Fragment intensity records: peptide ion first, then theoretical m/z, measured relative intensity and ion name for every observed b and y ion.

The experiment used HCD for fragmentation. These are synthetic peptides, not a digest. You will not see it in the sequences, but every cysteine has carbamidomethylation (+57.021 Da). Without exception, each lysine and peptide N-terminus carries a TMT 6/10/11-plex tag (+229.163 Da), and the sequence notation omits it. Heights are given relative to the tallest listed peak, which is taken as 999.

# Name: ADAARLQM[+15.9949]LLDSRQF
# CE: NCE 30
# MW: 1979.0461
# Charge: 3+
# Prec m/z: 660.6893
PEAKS
357.708=53 b5^2|416.234=158 b2|537.278=999 y4|664.882=53 b10^2|722.395=999 b11^2|765.389=53 y6
782.917=105 y13^2

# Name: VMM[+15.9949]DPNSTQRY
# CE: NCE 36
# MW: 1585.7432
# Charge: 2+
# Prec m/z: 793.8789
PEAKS
329.239=140 b1|338.182=10 y2|460.279=80 b2|466.241=20 y3|567.289=10 y4|607.315=10 b3
654.321=20 y5|703.342=30 b10^2|722.341=100 b4|865.416=999 y7|933.437=10 b6|980.443=20 y8

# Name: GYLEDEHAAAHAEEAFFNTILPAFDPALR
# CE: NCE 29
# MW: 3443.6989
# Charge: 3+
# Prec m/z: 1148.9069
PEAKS
175.119=90 y1|456.293=999 y4|537.259=100 b7^2|571.320=50 y5|572.777=80 b8^2|608.296=170 b9^2
643.814=190 b10^2|692.382=60 b4|712.344=200 b11^2|747.862=170 b12^2|807.409=180 b5|812.384=250 b13^2
876.905=320 b14^2|886.478=619 y8|912.424=400 b15^2|936.451=100 b6|985.958=290 b16^2|999.562=290 y9
1059.492=120 b17^2|1073.510=90 b7|1112.646=160 y10|1116.513=160 b18^2|1144.547=120 b8|1167.037=160 b19^2
1213.694=120 y11|1215.584=170 b9|1223.579=160 b20^2|1280.121=210 b21^2|1286.621=220 b10|1327.737=180 y12
1423.680=60 b11|1474.805=200 y13|1495.214=110 b25^2|1621.874=110 y14|1692.911=80 y15

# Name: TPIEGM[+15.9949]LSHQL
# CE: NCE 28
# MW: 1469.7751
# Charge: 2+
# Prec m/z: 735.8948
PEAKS
260.160=120 y2|331.218=370 b1|397.219=290 y3|484.251=120 y4|541.355=50 b3|570.790=20 y10^2
606.318=400 b9^2|670.348=999 b10^2|744.371=10 y6|801.392=50 y7|874.454=90 b6|930.435=10 y8
987.538=130 b7|1074.570=210 b8|1140.572=110 y10|1211.629=70 b9

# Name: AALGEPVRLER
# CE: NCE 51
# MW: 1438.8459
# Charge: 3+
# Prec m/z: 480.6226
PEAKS
175.119=619 y1|301.207=619 b1|304.162=80 y2|336.711=20 y5^2|372.244=999 b2|385.238=90 y6^2
417.246=160 y3|478.270=20 y8^2|485.328=340 b3|542.350=360 b4|570.330=10 y10^2|671.393=120 b5
769.468=10 y6|867.514=10 b7

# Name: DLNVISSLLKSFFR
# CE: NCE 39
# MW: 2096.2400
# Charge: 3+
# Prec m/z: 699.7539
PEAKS
175.119=629 y1|322.187=110 y2|345.197=669 b1|457.276=70 y5^2|458.281=320 b2|469.256=80 y3
513.819=60 y6^2|556.288=190 y4|570.361=70 y7^2|572.324=969 b3|613.877=40 y8^2|657.393=140 y9^2
671.393=999 b4|713.935=140 y10^2|763.469=100 y11^2|771.487=120 b10^2|784.477=190 b5|815.003=90 b11^2
820.490=90 y12^2|871.509=100 b6|877.032=130 y13^2|888.537=60 b12^2|913.546=130 y5|958.541=100 b7
962.071=180 b13^2|1026.630=80 y6|1071.625=50 b8|1139.714=40 y7|1226.746=40 y8|1313.778=150 y9
1426.862=40 y10

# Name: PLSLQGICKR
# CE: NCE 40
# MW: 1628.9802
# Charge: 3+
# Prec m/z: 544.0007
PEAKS
175.119=643 y1|266.692=82 y2^2|327.223=27 b1|346.707=68 y3^2|403.249=27 y4^2|431.760=110 y5^2
440.307=397 b2|495.789=68 y6^2|527.339=999 b3|532.377=55 y2|552.331=110 y7^2|595.847=329 y8^2
640.423=410 b4|652.390=246 y9^2|692.407=260 y3|728.442=479 b9^2|768.482=274 b5|805.492=55 y4
825.503=561 b6|862.513=383 y5|938.587=110 b7|990.572=260 y6|1098.618=55 b8|1103.656=150 y7
1190.688=329 y8|1303.772=205 y9

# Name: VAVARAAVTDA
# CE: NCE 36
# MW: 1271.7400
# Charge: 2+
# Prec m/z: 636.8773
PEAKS
205.082=110 y2|306.130=110 y3|329.239=340 b1|363.745=200 b5^2|399.263=50 b6^2|400.276=160 b2
405.198=10 y4|434.782=110 b7^2|484.316=90 b8^2|499.344=170 b3|534.840=110 b9^2|570.381=60 b4
592.353=999 b10^2|703.373=20 y7|774.410=80 y8|873.479=70 y9|944.516=190 y10|967.625=10 b8